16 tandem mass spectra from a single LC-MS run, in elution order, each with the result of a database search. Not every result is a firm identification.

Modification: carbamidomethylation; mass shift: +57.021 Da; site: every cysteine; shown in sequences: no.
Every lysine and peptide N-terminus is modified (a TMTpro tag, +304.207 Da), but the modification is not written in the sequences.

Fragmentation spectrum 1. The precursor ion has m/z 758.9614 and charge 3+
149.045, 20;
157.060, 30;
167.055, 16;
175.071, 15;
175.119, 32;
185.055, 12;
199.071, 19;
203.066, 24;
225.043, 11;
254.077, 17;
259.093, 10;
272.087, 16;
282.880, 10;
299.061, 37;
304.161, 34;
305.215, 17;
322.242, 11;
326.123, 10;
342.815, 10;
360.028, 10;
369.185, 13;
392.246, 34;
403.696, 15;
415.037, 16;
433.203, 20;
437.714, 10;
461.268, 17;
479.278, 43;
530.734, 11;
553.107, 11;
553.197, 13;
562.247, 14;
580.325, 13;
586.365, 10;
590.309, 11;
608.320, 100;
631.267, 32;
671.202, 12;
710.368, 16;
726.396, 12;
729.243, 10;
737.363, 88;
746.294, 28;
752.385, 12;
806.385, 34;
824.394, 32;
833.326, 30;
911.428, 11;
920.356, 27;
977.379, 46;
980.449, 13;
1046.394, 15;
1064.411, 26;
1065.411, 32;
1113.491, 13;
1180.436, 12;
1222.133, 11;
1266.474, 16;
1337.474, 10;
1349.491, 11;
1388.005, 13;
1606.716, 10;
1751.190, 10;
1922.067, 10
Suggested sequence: SSEESSSDSGSSDS(ph)EEER, probability 99%
Mods: phosphorylation on S14
Molecular formula: C76[13C]7H133N22[15N]2O48P
Measured neutral mass: 2273.862 Da
Annotation:
175.119: y1
304.161: y2
433.203: y3
562.247: y4
729.243: y5
392.246: b1
479.278: b2
608.320: b3
737.363: b4
824.394: b5
911.428: b6
1113.491: b8
631.267: y5-H3PO4
746.294: y6-H3PO4
833.326: y7-H3PO4
920.356: y8-H3PO4
977.379: y9-H3PO4
1064.411: y10-H3PO4
1266.474: y12-H3PO4
461.268: b2-H2O
590.309: b3-H2O
806.385: b5-H2O
980.449: b7-H2O
580.325: a3
157.060: SS-H2O internal
175.071: SS internal
185.055: SD-H2O internal
203.066: SD internal
259.093: EE internal
305.215: cleaved tag
1065.411: y10-H3PO4 13C

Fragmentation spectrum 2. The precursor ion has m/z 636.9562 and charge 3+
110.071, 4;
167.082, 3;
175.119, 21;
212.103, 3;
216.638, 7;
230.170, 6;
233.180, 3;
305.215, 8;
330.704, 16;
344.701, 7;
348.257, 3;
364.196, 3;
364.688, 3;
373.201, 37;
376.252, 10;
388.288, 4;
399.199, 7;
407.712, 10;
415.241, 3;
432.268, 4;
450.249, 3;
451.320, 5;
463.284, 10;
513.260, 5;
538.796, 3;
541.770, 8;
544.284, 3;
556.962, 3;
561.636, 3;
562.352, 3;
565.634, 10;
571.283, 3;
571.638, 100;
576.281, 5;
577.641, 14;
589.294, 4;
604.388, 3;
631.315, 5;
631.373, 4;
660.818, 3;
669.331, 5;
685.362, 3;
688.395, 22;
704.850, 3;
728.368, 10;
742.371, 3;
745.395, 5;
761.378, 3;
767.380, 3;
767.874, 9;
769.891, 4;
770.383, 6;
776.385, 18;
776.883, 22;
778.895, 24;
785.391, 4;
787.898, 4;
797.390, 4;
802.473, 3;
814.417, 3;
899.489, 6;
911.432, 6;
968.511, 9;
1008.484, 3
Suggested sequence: ASVS(ph)GPNS(ph)PSETRR, probability 99%
Mods: phosphorylation on S4 and phosphorylation on S8
Molecular formula: C65[13C]7H124N22[15N]2O32P2
Measured neutral mass: 1907.847 Da
Annotation:
175.119: y1
432.268: y3
216.638: y3^2
745.395: y6
373.201: y6^2
376.252: b1
463.284: b2
562.352: b3
415.241: y3-NH3
544.284: y4-NH3
631.315: y5-NH3
728.368: y6-NH3
364.196: y6-H2O^2
364.688: y6-NH3^2
814.417: y7-H3PO4
407.712: y7-H3PO4^2
513.260: y9-H3PO4^2
541.770: y10-H3PO4^2
631.373: b4-H3PO4
688.395: b5-H3PO4
899.489: b7-H3PO4
348.257: a1
571.283: PSETR internal
305.215: cleaved tag

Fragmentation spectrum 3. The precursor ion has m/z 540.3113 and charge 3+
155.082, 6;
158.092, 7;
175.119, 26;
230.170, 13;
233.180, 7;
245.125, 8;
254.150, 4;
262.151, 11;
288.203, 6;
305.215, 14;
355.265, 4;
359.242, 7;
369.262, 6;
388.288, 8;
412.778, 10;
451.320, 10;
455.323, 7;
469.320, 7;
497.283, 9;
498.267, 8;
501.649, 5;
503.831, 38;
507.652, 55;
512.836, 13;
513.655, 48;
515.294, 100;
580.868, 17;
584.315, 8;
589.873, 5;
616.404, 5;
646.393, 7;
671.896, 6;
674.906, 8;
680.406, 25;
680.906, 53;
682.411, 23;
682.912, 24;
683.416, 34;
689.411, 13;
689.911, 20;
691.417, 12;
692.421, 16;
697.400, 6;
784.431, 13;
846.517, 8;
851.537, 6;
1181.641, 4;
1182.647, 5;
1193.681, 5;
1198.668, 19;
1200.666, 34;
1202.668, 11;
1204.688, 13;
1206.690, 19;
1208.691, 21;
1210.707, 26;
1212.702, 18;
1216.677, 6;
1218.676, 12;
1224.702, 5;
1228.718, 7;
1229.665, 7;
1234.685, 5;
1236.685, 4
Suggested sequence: KSLS(ph)PGVSR, probability 99%
Mods: phosphorylation on S4
Molecular formula: C55[13C]14H122N15[15N]4O22P
Measured neutral mass: 1617.912 Da
Annotation:
175.119: y1
262.151: y2
515.294: y5
369.262: b1^2
412.778: b2^2
469.320: b3^2
158.092: y1-NH3
245.125: y2-NH3
497.283: y5-H2O
498.267: y5-NH3
584.315: y6-H3PO4
697.400: y7-H3PO4
784.431: y8-H3PO4
503.831: b4-H3PO4^2
580.868: b6-H3PO4^2
507.652: p-H3PO4^3
254.150: PGV internal
305.215: cleaved tag

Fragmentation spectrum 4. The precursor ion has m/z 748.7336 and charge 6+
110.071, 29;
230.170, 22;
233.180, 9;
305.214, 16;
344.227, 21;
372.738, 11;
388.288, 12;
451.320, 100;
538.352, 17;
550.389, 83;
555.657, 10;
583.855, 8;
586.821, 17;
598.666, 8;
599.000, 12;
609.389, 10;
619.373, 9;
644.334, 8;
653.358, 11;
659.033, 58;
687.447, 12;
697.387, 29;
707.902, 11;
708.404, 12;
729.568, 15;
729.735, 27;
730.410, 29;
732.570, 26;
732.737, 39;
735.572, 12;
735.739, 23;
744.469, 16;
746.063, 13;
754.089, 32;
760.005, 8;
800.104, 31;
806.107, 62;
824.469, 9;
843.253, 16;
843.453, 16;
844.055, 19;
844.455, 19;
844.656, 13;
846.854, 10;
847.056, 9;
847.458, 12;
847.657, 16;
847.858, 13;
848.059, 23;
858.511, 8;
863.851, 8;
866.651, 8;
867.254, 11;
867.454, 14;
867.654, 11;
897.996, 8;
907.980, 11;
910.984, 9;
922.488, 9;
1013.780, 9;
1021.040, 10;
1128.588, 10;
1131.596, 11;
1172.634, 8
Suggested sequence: TAAKGEAAAERPGEAAVASS(ph)PSKANGQENGHVK, probability 55%; else TAAKGEAAAERPGEAAVAS(ph)SPSKANGQENGHVK, probability 20%; else TAAKGEAAAERPGEAAVASSPS(ph)KANGQENGHVK, probability 15%
Same sequence; the site is what is uncertain.
Measured neutral mass: 4486.358 Da
Annotation (first sequence):
451.320: y1
550.389: y2
687.447: y3
344.227: y3^2
744.469: y4
372.738: y4^2
858.511: y5
1172.634: y8
586.821: y8^2
583.855: b6^2
619.373: b7^2
555.657: b11^3
697.387: b16^3
730.410: b17^3
754.089: b18^3
824.469: b11-NH3^2
110.071: imm H
305.214: cleaved tag

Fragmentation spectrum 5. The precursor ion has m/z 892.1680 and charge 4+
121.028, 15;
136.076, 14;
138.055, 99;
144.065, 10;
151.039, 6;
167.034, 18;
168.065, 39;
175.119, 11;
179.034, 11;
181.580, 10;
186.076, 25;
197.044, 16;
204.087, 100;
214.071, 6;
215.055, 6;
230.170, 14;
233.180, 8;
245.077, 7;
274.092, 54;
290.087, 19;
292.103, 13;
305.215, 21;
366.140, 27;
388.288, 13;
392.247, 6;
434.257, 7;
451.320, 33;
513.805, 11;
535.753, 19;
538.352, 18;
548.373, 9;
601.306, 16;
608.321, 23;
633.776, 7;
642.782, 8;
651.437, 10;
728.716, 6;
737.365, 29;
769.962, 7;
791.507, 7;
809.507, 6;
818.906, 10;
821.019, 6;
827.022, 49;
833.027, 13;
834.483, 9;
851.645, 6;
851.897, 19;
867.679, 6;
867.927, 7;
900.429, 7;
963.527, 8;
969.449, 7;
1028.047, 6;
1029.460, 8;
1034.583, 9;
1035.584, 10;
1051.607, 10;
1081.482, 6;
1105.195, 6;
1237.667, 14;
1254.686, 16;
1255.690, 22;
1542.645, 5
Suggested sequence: STDEYS(ph)EADEEEEEEEGKPSRK, probability 98%
Mods: phosphorylation on S6
Molecular formula: C127[13C]21H233N30[15N]6O62P
Measured neutral mass: 3564.643 Da
Annotation:
451.320: y1
791.507: y4
769.962: y8^2
834.483: y9^2
963.527: y11^2
1028.047: y12^2
728.716: y13^3
392.247: b1
608.321: b3
737.365: b4
900.429: b5
969.449: b6-H3PO4
1542.645: b11-H3PO4
867.679: p-H3PO4^4
136.076: imm Y
305.215: cleaved tag
867.927: p-H3PO4^4 13C

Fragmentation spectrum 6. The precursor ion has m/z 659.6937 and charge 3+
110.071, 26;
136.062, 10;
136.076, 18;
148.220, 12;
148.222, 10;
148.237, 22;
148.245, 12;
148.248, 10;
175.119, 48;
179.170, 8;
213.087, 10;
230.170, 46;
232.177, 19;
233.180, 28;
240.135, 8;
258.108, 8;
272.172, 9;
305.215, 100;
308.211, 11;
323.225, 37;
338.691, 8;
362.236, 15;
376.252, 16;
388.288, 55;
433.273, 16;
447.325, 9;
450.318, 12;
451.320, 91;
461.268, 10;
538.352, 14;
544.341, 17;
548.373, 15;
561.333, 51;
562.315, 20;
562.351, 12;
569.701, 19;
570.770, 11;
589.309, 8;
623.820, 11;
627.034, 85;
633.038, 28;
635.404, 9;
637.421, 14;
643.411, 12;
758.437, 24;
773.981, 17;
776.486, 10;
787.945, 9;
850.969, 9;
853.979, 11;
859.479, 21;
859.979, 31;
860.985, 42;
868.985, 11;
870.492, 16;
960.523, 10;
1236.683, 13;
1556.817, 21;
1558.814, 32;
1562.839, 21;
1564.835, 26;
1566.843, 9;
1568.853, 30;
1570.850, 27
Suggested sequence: GAPT(ph)PPAATPPSPK, probability 70%; else GAPTPPAAT(ph)PPSPK, probability 20%
Same sequence; the site is what is uncertain.
Measured neutral mass: 1976.059 Da
Annotation (first sequence):
451.320: y1
548.373: y2
635.404: y3
362.236: b1
433.273: b2
627.034: p-H3PO4^3
305.215: cleaved tag

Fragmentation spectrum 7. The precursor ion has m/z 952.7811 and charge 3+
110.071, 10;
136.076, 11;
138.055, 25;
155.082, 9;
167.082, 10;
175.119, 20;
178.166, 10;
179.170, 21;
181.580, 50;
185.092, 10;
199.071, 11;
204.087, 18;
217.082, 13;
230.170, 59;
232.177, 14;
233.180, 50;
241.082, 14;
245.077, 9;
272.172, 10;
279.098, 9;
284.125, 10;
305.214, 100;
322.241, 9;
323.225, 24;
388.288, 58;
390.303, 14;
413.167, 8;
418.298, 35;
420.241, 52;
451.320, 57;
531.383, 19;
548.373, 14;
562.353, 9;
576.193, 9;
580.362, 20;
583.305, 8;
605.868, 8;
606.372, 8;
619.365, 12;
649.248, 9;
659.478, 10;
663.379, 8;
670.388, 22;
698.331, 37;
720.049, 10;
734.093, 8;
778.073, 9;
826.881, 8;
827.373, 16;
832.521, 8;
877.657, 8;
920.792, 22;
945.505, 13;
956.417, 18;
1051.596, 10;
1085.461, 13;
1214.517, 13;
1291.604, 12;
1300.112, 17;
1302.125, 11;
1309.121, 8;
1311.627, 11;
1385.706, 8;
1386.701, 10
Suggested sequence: DYDEEEQGYDS(ph)EKEK, probability 98%
Mods: phosphorylation on S11
Molecular formula: C101[13C]21H186N21[15N]6O48P
Measured neutral mass: 2855.321 Da
Annotation:
451.320: y1
580.362: y2
420.241: b1
583.305: b2
698.331: b3
827.373: b4
956.417: b5
1085.461: b6
562.353: y2-H2O
605.868: y5-H3PO4^2
663.379: y6-H3PO4^2
136.076: imm Y
305.214: cleaved tag
606.372: y5-H3PO4^2 13C

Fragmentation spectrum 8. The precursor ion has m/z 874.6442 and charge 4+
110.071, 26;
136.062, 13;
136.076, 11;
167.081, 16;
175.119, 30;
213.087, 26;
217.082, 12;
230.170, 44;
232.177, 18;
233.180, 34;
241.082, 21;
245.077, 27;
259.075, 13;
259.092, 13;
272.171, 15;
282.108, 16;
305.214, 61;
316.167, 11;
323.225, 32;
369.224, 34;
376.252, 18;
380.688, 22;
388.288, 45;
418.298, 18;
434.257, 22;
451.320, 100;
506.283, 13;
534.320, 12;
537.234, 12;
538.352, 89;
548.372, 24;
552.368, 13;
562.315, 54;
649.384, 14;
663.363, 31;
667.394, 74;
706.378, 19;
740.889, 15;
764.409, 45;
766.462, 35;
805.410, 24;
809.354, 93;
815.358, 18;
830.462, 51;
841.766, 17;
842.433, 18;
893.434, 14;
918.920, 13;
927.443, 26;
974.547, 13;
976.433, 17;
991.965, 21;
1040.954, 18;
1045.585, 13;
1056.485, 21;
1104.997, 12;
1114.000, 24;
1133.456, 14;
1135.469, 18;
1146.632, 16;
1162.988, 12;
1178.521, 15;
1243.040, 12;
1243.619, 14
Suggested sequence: ETQTPLATHQS(ph)EEDEEDEEM(ox)VESK, probability 95%
Mods: phosphorylation on S11 and oxidation on M20
Molecular formula: C128[13C]14H226N31[15N]4O62PS
Measured neutral mass: 3494.548 Da
Annotation:
451.320: y1
538.352: y2
667.394: y3
766.462: y4
434.257: b1
663.363: b3
764.409: b4
974.547: b6
1045.585: b7
1146.632: b8
706.378: b10^2
918.920: b13^2
976.433: b14^2
1040.954: b15^2
1162.988: b17^2
649.384: y3-H2O
740.889: b11-H3PO4^2
805.410: b12-H3PO4^2
927.443: b14-H3PO4^2
991.965: b15-H3PO4^2
1056.485: b16-H3PO4^2
1114.000: b17-H3PO4^2
1178.521: b18-H3PO4^2
1243.040: b19-H3PO4^2
217.082: ES internal
241.082: EE-H2O internal
245.077: ED internal
259.092: EE internal
110.071: imm H
305.214: cleaved tag

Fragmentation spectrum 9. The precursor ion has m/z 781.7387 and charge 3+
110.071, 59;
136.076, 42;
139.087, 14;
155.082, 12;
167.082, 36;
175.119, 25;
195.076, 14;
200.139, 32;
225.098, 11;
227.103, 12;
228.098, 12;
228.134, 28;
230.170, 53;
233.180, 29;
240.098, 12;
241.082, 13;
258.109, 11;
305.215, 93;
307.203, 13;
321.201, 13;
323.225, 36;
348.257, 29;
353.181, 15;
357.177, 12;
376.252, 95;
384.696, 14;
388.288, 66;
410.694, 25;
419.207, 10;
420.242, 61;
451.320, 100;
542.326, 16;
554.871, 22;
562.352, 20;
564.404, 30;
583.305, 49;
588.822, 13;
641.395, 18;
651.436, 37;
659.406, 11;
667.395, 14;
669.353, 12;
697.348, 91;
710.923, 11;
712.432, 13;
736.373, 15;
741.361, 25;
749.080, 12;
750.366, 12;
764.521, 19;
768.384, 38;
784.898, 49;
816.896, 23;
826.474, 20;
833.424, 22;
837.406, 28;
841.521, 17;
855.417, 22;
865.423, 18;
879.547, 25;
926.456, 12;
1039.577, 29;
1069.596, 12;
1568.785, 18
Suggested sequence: APS(ph)VANVGSHCDLSLK, probability 99%
Mods: phosphorylation on S3
Molecular formula: C85[13C]14H166N23[15N]4O33PS
Measured neutral mass: 2342.194 Da
Annotation:
451.320: y1
564.404: y2
651.436: y3
764.521: y4
879.547: y5
1039.577: y6
588.822: y7^2
376.252: b1
542.326: b3-H3PO4
641.395: b4-H3PO4
712.432: b5-H3PO4
826.474: b6-H3PO4
1069.596: b9-H3PO4
741.361: b12-H3PO4^2
348.257: a1
749.080: p-H3PO4^3
110.071: imm H
305.215: cleaved tag

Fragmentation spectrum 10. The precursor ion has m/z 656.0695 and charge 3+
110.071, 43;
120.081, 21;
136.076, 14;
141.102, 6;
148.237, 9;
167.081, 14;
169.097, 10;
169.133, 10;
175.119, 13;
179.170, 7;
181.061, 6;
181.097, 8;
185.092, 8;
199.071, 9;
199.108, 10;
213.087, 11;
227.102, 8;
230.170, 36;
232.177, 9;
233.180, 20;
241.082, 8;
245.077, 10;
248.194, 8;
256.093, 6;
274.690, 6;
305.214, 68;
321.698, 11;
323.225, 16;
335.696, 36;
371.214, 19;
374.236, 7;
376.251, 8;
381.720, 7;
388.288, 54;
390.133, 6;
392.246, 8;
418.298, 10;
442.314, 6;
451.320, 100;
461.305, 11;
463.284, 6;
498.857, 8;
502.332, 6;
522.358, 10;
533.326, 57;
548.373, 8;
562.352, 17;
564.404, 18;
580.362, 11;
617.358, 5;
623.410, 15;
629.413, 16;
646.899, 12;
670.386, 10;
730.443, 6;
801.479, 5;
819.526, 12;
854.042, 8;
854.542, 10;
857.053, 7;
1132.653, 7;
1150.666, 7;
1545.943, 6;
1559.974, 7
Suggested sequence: SGVS(ph)LAALKK, probability 98%
Mods: phosphorylation on S4
Molecular formula: C67[13C]21H156N15[15N]6O25P
Measured neutral mass: 1965.187 Da
Annotation:
451.320: y1
442.314: y2^2
498.857: y3^2
392.246: b1
617.358: b4-H3PO4
730.443: b5-H3PO4
801.479: b6-H3PO4
623.410: p-H3PO4^3
305.214: cleaved tag

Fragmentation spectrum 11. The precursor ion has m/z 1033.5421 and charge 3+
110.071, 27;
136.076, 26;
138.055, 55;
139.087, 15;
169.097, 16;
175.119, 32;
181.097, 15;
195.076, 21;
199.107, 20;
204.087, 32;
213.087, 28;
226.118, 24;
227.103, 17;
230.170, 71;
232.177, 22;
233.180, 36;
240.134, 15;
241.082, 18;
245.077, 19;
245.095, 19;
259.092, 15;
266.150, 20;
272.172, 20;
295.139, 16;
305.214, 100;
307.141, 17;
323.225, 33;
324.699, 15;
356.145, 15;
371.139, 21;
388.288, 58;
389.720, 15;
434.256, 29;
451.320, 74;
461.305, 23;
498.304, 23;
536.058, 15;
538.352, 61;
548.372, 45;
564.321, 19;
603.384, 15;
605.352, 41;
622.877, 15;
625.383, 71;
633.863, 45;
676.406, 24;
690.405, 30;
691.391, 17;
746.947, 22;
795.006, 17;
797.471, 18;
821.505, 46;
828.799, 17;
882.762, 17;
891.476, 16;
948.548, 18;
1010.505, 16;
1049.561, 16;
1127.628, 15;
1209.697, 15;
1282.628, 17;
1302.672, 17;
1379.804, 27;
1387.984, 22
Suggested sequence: EKEVDGLLTSEPM(ox)GS(ph)PVSSK, probability 90%; else EKEVDGLLTS(ph)EPM(ox)GSPVSSK, probability 10%
Same sequence; the site is what is uncertain.
Mods: oxidation on M13 and phosphorylation on S15
Molecular formula: C112[13C]21H224N25[15N]6O47PS
Measured neutral mass: 3097.604 Da
Annotation (first sequence):
451.320: y1
538.352: y2
625.383: y3
821.505: y5
434.256: b1
498.304: b3^2
1209.697: b5
605.352: b5^2
633.863: b6^2
1379.804: b7
690.405: b7^2
746.947: b8^2
797.471: b9^2
305.214: cleaved tag

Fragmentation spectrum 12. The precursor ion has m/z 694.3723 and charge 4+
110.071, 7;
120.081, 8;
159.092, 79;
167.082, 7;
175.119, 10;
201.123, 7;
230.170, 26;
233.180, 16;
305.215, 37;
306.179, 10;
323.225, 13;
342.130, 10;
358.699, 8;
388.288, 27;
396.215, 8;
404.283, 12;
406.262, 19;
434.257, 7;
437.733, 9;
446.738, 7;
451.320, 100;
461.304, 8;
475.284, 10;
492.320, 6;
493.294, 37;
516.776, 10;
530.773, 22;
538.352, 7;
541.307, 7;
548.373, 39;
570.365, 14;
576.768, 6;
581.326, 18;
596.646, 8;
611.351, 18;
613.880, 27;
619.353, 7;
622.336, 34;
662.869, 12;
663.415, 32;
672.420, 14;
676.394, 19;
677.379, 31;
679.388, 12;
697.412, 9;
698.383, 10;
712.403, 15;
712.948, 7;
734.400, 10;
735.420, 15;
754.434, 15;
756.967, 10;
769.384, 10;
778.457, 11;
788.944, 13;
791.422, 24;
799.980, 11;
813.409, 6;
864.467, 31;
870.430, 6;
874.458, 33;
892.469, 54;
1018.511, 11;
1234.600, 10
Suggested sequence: TSPSGGTWSSVVSGVPRLS(ph)PK, probability 99%
Mods: phosphorylation on S19
Molecular formula: C107[13C]14H199N28[15N]4O39P
Measured neutral mass: 2773.460 Da
Annotation:
451.320: y1
548.373: y2
541.307: y6^2
619.353: y8^2
662.869: y9^2
712.403: y10^2
406.262: b1
493.294: b2
677.379: b4
734.400: b5
791.422: b6
892.469: b7
492.320: y6-H3PO4^2
570.365: y8-H3PO4^2
613.880: y9-H3PO4^2
663.415: y10-H3PO4^2
712.948: y11-H3PO4^2
799.980: y13-H3PO4^2
475.284: b2-H2O
874.458: b7-H2O
1234.600: b10-H2O
159.092: imm W
305.215: cleaved tag

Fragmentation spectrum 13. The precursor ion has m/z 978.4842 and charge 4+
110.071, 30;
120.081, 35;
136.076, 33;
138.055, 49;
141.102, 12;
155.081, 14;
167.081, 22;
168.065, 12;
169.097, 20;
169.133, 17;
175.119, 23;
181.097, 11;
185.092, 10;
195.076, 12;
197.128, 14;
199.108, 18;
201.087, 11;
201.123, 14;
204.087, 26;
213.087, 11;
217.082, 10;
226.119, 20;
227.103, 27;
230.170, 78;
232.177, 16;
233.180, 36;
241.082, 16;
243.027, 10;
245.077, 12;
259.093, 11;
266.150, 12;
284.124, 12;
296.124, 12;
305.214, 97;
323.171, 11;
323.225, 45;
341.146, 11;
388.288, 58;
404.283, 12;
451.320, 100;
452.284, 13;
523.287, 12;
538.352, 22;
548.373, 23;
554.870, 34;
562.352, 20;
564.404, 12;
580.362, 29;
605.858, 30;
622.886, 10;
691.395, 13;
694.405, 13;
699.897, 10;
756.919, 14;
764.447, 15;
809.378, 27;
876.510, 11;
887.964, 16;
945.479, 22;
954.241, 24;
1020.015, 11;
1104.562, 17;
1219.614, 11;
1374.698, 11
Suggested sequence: FKGPGDTSNFDDYEEEEIRVS(ph)INEK, probability 90%
Mods: phosphorylation on S21
Molecular formula: C150[13C]21H264N35[15N]6O60P
Measured neutral mass: 3909.908 Da
Annotation:
451.320: y1
580.362: y2
694.405: y3
452.284: b1
605.858: b6^2
699.897: b8^2
756.919: b9^2
887.964: b11^2
945.479: b12^2
562.352: y2-H2O
876.510: y5-H3PO4
622.886: y8-H3PO4^2
1020.015: y14-H3PO4^2
120.081: imm F
136.076: imm Y
305.214: cleaved tag

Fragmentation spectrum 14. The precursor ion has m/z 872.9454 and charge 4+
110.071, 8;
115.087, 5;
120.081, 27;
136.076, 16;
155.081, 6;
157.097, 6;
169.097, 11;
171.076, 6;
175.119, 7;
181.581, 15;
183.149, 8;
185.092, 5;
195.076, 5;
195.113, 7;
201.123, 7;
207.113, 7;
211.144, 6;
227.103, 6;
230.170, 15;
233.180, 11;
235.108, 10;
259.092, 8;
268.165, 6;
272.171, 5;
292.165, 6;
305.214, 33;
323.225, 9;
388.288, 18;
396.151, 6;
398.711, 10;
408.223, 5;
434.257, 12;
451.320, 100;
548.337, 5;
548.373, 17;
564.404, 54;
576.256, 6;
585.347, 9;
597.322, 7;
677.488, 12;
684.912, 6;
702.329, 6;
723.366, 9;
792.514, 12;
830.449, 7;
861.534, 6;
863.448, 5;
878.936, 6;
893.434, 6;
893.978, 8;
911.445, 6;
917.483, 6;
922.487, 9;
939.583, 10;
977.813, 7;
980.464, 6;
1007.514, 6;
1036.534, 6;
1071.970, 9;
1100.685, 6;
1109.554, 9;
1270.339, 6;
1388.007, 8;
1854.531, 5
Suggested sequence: EYGS(ph)TSSIDKQGTSGESFFDLLK, probability 50%; else EYGSTS(ph)SIDKQGTSGESFFDLLK, probability 20%; else EYGST(ph)SSIDKQGTSGESFFDLLK, probability 15%; else EYGSTSS(ph)IDKQGTSGESFFDLLK, probability 10%
Same sequence; the site is what is uncertain.
Measured neutral mass: 3487.752 Da
Annotation (first sequence):
451.320: y1
564.404: y2
677.488: y3
792.514: y4
939.583: y5
434.257: b1
597.322: b2
878.936: b10^2
723.366: b4-H3PO4
911.445: b6-H3PO4
893.978: b11-H3PO4^2
922.487: b12-H3PO4^2
1109.554: b16-H3PO4^2
201.123: SI internal
207.113: SF-CO internal
235.108: SF internal
548.337: DK internal
120.081: imm F
136.076: imm Y
305.214: cleaved tag

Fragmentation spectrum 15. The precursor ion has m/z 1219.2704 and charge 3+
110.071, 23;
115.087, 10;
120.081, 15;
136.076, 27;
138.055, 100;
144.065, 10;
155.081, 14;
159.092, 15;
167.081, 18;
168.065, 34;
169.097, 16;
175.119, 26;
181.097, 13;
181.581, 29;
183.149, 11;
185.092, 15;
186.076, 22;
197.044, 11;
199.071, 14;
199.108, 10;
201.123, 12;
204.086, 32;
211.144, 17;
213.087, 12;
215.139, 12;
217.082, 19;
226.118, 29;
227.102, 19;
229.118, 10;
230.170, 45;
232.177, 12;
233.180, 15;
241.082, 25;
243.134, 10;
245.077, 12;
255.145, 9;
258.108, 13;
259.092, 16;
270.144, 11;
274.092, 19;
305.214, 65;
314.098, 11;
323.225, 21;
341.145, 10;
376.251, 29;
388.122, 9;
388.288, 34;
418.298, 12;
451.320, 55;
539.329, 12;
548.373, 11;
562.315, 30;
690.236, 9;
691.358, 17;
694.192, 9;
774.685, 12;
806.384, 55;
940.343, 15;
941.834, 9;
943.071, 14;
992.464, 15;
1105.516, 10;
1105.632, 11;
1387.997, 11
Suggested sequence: AADEDWDS(ph)ELEDDLLGEDLLSGKK, probability 75%; else AADEDWDSELEDDLLGEDLLS(ph)GKK, probability 15%
Same sequence; the site is what is uncertain.
Measured neutral mass: 3654.789 Da
Annotation (first sequence):
451.320: y1
376.251: b1
562.315: b3
691.358: b4
806.384: b5
992.464: b6
159.092: imm W
305.214: cleaved tag

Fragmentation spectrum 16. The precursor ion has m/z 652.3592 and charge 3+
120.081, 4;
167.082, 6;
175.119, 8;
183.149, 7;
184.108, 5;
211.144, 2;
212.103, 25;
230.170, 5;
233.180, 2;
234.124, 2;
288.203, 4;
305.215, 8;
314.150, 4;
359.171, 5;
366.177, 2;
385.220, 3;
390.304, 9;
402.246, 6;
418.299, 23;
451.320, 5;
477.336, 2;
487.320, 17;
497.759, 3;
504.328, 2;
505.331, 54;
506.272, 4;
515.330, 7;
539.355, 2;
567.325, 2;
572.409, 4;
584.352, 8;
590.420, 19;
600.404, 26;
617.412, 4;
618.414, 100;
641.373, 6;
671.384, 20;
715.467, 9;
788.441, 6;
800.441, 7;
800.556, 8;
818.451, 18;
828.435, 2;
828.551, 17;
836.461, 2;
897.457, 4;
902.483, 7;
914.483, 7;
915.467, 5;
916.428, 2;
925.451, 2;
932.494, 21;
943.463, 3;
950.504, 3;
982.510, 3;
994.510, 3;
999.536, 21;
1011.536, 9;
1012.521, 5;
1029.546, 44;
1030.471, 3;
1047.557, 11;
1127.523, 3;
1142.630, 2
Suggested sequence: ISLPLPNFSS(ph)LNLR, probability 90%; else ISLPLPNFS(ph)SLNLR, probability 5%
Same sequence; the site is what is uncertain.
Mods: phosphorylation on S10
Molecular formula: C80[13C]7H145N20[15N]2O26P
Measured neutral mass: 1954.056 Da
Annotation (first sequence):
175.119: y1
288.203: y2
402.246: y3
515.330: y4
916.428: y7
1030.471: y8
1127.523: y9
418.299: b1
505.331: b2
618.414: b3
715.467: b4
828.551: b5
385.220: y3-NH3
584.352: y5-H3PO4
671.384: y6-H3PO4
818.451: y7-H3PO4
932.494: y8-H3PO4
1029.546: y9-H3PO4
1142.630: y10-H3PO4
487.320: b2-H2O
600.404: b3-H2O
390.304: a1
477.336: a2
590.420: a3
800.556: a5
183.149: LP-CO internal
184.108: PN-CO internal
211.144: LP internal
212.103: PN internal
359.171: PNF internal
120.081: imm F
305.215: cleaved tag

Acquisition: Material from Homo sapiens was analysed. The sample: material: cortical organoids. For digestion, trypsin was used. Fragment spectra were generated by HCD and measured on Orbitrap Fusion Lumos.